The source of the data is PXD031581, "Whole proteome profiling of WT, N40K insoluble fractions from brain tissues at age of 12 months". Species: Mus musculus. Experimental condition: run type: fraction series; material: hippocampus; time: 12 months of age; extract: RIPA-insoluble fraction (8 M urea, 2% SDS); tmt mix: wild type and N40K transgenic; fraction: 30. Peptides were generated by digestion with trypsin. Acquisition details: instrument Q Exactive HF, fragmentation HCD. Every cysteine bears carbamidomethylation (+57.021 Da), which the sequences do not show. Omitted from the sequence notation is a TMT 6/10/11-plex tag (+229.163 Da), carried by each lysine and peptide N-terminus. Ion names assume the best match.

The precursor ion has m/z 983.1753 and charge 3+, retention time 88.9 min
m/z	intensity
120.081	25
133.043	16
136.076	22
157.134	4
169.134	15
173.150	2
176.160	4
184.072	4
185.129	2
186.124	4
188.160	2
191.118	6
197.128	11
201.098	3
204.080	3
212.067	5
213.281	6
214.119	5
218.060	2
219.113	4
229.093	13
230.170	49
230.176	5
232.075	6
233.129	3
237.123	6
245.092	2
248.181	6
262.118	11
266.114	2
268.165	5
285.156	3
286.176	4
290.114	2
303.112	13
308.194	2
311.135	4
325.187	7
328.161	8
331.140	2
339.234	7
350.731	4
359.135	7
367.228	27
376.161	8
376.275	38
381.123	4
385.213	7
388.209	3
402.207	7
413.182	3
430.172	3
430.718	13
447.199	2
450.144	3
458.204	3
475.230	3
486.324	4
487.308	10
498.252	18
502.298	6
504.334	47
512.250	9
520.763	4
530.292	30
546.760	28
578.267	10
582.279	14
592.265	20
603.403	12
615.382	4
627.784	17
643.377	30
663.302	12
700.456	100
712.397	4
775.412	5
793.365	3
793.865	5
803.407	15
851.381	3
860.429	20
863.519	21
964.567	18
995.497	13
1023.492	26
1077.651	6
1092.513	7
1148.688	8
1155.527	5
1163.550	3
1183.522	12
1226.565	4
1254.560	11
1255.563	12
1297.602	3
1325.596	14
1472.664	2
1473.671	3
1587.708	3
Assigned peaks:
  120.081 Imm-F
  133.043 Imm-C(cam)
  136.076 Imm-Y
  157.134 internal AI-CO
  169.134 internal PV-CO
  185.129 internal AI
  186.124 internal NV-CO
  191.118 internal AF-CO
  197.128 internal PV
  201.098 internal NN-CO
  204.080 internal CA-CO
  214.119 internal NV
  218.060 internal CG
  219.113 internal AF
  229.093 internal NN
  230.170 intact tag
  232.075 internal CA
  262.118 internal FN
  268.165 internal AIT-H2O
  285.156 internal NVA
  286.176 internal AIT
  303.112 internal CAA
  325.187 internal PVQ
  328.161 internal NNV
  339.234 a1
  350.731 y4++
  367.228 b1
  376.161 internal FNN
  376.275 y1
  381.123 internal CGY
  402.207 b4++
  430.718 b5++
  447.199 internal AFNN
  475.230 internal FNNV
  486.324 y2-H2O
  487.308 y2-NH3
  502.298 a2
  504.334 y2
  512.250 b6++
  530.292 b2
  592.265 b7++
  603.403 y3
  615.382 a3
  627.784 b8++
  643.377 b3
  663.302 b9++
  700.456 y4
  775.412 a4
  793.865 b11++
  803.407 b4
  860.429 b5
  863.519 y5
  964.567 y6
  995.497 a6
  1023.492 b6
  1077.651 y7
  1148.688 y8
  1155.527 a7
  1183.522 b7
  1226.565 a8
  1254.560 b8
  1255.563 b8 M+1
  1297.602 a9
  1325.596 b9
  1472.664 b10
  1473.671 b10 M+1
Top candidate: HYLCGYCAAFNNVAITYPVQK - very strong
Mods: only the fixed ones
Formula: C129[13C]8H205N31[15N]2O35S2
Calculated mass: 2946.4926 Da
Precursor error: +3.9 ppm
Bond coverage: 19 of 20
Protein match: Mitochondrial nicotinamide adenine dinucleotide transporter SLC25A51 (Slc25a51, Q5HZI9)